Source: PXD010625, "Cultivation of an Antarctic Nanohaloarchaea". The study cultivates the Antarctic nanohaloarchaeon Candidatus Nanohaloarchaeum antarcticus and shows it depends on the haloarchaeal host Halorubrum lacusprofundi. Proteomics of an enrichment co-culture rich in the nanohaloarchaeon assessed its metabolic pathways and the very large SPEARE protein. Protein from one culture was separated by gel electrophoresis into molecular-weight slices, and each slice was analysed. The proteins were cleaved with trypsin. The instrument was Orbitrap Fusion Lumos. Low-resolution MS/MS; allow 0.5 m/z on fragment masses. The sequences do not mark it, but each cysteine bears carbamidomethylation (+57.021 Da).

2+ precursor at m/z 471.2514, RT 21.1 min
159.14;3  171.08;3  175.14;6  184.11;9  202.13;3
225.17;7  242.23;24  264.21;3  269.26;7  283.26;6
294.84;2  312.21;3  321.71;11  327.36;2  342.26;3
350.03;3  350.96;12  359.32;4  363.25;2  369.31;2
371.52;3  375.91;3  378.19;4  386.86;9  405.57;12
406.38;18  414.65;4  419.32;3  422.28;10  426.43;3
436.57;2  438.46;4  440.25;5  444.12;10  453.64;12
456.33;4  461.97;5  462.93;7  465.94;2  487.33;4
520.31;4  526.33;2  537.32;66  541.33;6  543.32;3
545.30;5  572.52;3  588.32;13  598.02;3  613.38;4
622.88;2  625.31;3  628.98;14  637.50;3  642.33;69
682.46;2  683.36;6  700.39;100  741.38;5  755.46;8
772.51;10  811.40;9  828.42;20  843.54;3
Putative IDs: {"IQYPQHR": "high"}
Formula: C42H64N14O11 | Calculated monoisotopic mass: 940.4879 Da | Intensity explained: 46% | Backbone bonds with an ion: 6 of 6 | Residues the ladder does not order: none
Peak annotations:
159.14;3[?]  171.08;3[?]  175.14;6[y1]  184.11;9[?]  202.13;3[?]
225.17;7[b2-17]  242.23;24[b2]  264.21;3[?]  269.26;7[?]  283.26;6[?]
294.84;2[?]  312.21;3[y2]  321.71;11[?]  327.36;2[?]  342.26;3[?]
350.03;3[?]  350.96;12[y5^2]  359.32;4[?]  363.25;2[?]  369.31;2[?]
371.52;3[?]  375.91;3[?]  378.19;4[?]  386.86;9[?]  405.57;12[?]
406.38;18[?]  414.65;4[?]  419.32;3[?]  422.28;10[y3-18]  426.43;3[?]
436.57;2[?]  438.46;4[?]  440.25;5[y3]  444.12;10[?]  453.64;12[?]
456.33;4[?]  461.97;5[?]  462.93;7[?]  465.94;2[?]  487.33;4[?]
520.31;4[y4-17]  526.33;2[?]  537.32;66[y4]  541.33;6[?]  543.32;3[?]
545.30;5[?]  572.52;3[?]  588.32;13[?]  598.02;3[?]  613.38;4[b5-17]
622.88;2[?]  625.31;3[?]  628.98;14[?]  637.50;3[?]  642.33;69[?]
682.46;2[?]  683.36;6[y5-17]  700.39;100[y5]  741.38;5[?]  755.46;8[?]
772.51;10[?]  811.40;9[y6-17]  828.42;20[y6]  843.54;3[?]